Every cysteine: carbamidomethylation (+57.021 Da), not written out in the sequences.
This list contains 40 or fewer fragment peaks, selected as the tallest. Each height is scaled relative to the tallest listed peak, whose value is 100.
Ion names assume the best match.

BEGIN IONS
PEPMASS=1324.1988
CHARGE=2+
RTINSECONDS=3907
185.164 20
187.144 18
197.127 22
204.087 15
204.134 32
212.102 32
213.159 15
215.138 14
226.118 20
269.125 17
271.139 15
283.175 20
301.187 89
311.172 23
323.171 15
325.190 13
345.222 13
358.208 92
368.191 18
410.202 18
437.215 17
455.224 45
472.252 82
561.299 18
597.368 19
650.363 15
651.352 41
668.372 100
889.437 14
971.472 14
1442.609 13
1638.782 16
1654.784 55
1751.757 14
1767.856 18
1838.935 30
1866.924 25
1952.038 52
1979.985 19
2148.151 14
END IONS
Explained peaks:
204.13,y(2) +GK
301.19,y(3) +P
358.21,y(4) +G
472.25,y(5) +N
668.37,y(7) +PV
213.16,b(2) +LV
1654.78,b(14)
1767.86,b(15) +L
1866.92,b(16) +V
283.18,y(3)-H2O
455.22,y(5)-NH3
651.35,y(7)-NH3
185.16,a(2)
1838.94,a(16)
197.13,int PV
212.10,int GPG
269.13,int NGP
271.14,int VNG
311.17,int PVN
368.19,int PVNG
Hits:
* LVNQDDEEDLRLVDLVIPVNGPGK	0.90
Chemical formula: C115H191N31O40; Matched intensity: 69%; Cleavages seen: 9 of 23; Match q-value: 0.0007; Observed mass: 2646.383 Da; Cleavage: one end was not made by the enzyme; Stretches of unproven order: L1-V2, N3-D14, P18-V19, G23-K24

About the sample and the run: Proteins were digested with trypsin. Ion dissociation was performed by HCD.